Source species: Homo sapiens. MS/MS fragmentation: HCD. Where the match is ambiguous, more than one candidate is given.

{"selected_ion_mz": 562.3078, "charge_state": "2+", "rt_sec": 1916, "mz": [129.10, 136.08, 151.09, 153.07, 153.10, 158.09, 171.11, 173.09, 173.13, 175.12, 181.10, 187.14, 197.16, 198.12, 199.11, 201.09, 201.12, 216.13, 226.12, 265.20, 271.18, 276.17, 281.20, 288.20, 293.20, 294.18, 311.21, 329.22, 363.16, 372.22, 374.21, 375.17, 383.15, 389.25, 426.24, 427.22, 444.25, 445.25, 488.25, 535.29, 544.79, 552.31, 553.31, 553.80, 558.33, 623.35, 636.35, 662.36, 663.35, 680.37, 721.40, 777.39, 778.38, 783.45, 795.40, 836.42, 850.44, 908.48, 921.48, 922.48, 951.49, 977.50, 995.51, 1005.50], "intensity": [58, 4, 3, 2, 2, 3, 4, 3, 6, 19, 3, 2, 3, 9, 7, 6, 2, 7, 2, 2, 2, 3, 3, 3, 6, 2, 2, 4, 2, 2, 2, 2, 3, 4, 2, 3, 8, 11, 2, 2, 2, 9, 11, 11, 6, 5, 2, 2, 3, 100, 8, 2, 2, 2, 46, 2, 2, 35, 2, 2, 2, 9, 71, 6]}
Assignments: 175.12: y(1) +R | 288.20: y(2) +I | 389.25: y(3) +T | 552.31: y(4) +Y | 623.35: y(5) +A | 680.37: y(6) +G | 795.40: y(7) +D | 908.48: y(8) +I | 995.51: y(9) +S | 216.13: b(2) +KS | 329.22: b(3) +I | 444.25: b(4) +D | 836.42: b(8) | 158.09: y(1)-NH3 | 271.18: y(2)-NH3 | 372.22: y(3)-NH3 | 535.29: y(4)-NH3 | 662.36: y(6)-H2O | 663.35: y(6)-NH3 | 777.39: y(7)-H2O | 977.50: y(9)-H2O | 198.12: b(2)-H2O | 199.11: b(2)-NH3 | 311.21: b(3)-H2O | 427.22: b(4)-NH3 | 553.31: parent-H2O++ | 553.80: parent-NH3++ | 173.13: internal SI-CO | 201.12: internal SI | 136.08: immonium Y
Peptide: KSIDGAYTIR (99%)
Modifications: none | Elemental formula: C49H82N14O16 | Calculated monoisotopic mass: 1122.6033 Da | Share of listed intensity explained: 71% | Protein: Vascular cell adhesion protein 1 (VCAM1, P19320) | Residues: 647-656 | Protein's organism: Homo sapiens | Neutral mass: 1122.601 Da